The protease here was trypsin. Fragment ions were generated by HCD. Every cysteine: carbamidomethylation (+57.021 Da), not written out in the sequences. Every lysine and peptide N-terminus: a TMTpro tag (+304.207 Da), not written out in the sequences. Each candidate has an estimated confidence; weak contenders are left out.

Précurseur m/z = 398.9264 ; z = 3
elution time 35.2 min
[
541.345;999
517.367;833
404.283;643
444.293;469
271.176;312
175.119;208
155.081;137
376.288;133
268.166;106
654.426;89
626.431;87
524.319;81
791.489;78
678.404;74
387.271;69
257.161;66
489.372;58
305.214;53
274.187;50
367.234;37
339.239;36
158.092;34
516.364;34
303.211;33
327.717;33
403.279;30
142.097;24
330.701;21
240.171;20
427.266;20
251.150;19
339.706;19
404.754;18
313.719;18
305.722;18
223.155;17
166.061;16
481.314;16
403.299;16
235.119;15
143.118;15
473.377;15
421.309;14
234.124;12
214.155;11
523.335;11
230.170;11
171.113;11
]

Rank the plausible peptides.
VLHPGIVR, probability 99%

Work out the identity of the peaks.
541.345: y5; 517.367: b2; 404.283: b1; 444.293: y4; 271.176: y5++; 175.119: y1; 155.081: PG internal; 376.288: a1; 268.166: PGI internal; 654.426: b3; 626.431: a3; 524.319: y5-NH3; 791.489: y7; 678.404: y6; 387.271: y3; 257.161: y2-NH3; 489.372: a2; 305.214: cleaved tag; 274.187: y2; 367.234: b4-H2O++; 158.092: y1-NH3; 327.717: b3++; 427.266: y4-NH3; 251.150: LH internal; 339.706: y6++; 404.754: b5++; 223.155: LH-CO internal; 235.119: HP internal; 143.118: GI-CO internal; 171.113: GI internal